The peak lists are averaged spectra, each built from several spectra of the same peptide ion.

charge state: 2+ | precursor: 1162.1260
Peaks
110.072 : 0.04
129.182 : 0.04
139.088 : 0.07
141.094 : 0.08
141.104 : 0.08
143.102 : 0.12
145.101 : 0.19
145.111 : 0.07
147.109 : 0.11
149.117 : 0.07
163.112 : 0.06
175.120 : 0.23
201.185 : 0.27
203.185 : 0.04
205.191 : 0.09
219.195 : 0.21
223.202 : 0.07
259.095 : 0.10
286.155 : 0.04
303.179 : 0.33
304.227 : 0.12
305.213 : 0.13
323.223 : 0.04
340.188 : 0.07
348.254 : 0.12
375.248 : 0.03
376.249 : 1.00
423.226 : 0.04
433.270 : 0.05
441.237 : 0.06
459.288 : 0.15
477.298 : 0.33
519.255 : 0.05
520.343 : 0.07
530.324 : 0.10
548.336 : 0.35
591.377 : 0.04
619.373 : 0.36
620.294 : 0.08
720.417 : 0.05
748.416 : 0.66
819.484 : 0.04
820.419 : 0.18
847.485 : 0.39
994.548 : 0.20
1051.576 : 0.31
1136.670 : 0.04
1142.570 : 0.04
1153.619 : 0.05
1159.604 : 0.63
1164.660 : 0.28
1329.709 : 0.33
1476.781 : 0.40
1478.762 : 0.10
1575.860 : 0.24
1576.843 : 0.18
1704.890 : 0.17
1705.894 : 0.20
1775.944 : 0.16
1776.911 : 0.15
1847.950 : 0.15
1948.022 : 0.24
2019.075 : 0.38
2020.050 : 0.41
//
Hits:
  (itraq8)-ATAAEVFGLPLETVTSEQR (0.99)
Modifications: an iTRAQ 8-plex tag on the N-terminus | Elemental formula: C95[13C]7H167N26[15N]O34 | Calculated monoisotopic mass: 2322.2374 Da | Source protein: DNA polymerase I (polA, P00582) | Location: 736-754 | Protein's organism: Escherichia coli | Order taken from the database: P10-E12, T13-V14, S16-E17
Ions assigned: 175.120 [y1]; 303.179 [y2]; 519.255 [y4]; 620.294 [y5]; 820.419 [y7]; 1159.604 [y10]; 1329.709 [y12]; 1476.781 [y13]; 1575.860 [y14]; 1704.890 [y15]; 1775.944 [y16]; 1948.022 [y18]; 376.249 [b1]; 477.298 [b2]; 548.336 [b3]; 619.373 [b4]; 748.416 [b5]; 847.485 [b6]; 994.548 [b7]; 1051.576 [b8]; 1164.660 [b9]; 286.155 [y2-17]; 1142.570 [y10-17]; 459.288 [b2-18]; 530.324 [b3-18]; 348.254 [a1]; 520.343 [a3]; 591.377 [a4]; 720.417 [a5]; 819.484 [a6]; 1136.670 [a9]; 1153.619 [precursor-17^2]; 340.188 [PLE internal]; 441.237 [PLET internal]; 305.213 [cleaved tag]; 1576.843 [y14 isotope]; 1705.894 [y15 isotope]

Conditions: The sample was obtained from Escherichia coli. Precursors were fragmented using HCD.